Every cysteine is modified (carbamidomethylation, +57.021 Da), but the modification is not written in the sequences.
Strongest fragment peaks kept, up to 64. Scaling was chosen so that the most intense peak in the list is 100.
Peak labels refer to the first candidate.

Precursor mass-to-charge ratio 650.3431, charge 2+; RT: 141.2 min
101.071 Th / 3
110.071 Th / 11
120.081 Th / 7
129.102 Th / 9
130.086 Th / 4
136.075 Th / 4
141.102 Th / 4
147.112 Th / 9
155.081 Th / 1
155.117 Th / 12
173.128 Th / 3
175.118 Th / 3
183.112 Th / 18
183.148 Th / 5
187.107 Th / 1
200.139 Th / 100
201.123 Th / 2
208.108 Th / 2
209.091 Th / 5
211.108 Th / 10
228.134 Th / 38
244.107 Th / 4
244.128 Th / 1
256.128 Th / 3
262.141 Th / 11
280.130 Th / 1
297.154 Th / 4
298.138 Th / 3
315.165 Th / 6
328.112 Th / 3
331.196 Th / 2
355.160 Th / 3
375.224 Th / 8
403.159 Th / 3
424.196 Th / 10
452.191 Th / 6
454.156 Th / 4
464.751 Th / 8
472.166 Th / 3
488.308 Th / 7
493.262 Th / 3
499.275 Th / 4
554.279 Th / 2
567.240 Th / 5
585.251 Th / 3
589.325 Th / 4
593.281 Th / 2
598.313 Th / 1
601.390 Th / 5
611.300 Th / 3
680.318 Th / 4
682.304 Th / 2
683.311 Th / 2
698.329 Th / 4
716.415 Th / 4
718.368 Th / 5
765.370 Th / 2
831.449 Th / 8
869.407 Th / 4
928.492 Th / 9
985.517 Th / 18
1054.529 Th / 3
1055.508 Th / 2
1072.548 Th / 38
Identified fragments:
mz,ion
147.112,y(1)
262.141,y(2)
375.224,y(3)
488.308,y(4)
601.390,y(5)
716.415,y(6)
831.449,y(7)
928.492,y(8)
464.751,y(8)(2+)
985.517,y(9)
493.262,y(9)(2+)
1072.548,y(10)
228.134,b(2)
315.165,b(3)
129.102,y(1)-H2O
130.086,y(1)-NH3
244.128,y(2)-H2O
1054.529,y(10)-H2O
211.108,b(2)-NH3
297.154,b(3)-H2O
298.138,b(3)-NH3
355.160,b(4)-NH3
567.240,b(6)-NH3
200.139,a(2)
155.081,int. GP
173.128,int. LS-CO
183.112,int. LS-H2O
201.123,int. LS
328.112,int. PDD
554.279,int. PDDLL
Candidate: NLSGPDDLLIDK, probability 99%
Modifications: none
Molecular formula: C56H94N14O21
Calculated mass: 1298.6718 Da
Error: -0.1 ppm
Matched intensity: 72%
Backbone bonds with an ion: 10 of 11
Source protein: Protein MMS22-like (MMS22L, Q6ZRQ5)
Location: 828-839
Precursor neutral mass: 1298.672 Da

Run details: Sampled organism(s): Homo sapiens. The sample: strain: K562; treatment: none (nuclear proteome); extract: nuclear extract, FASP digest; method: label-free, SAX fractionation; fraction: SAX pH 8. Proteolysis: trypsin. Dissociation method: HCD.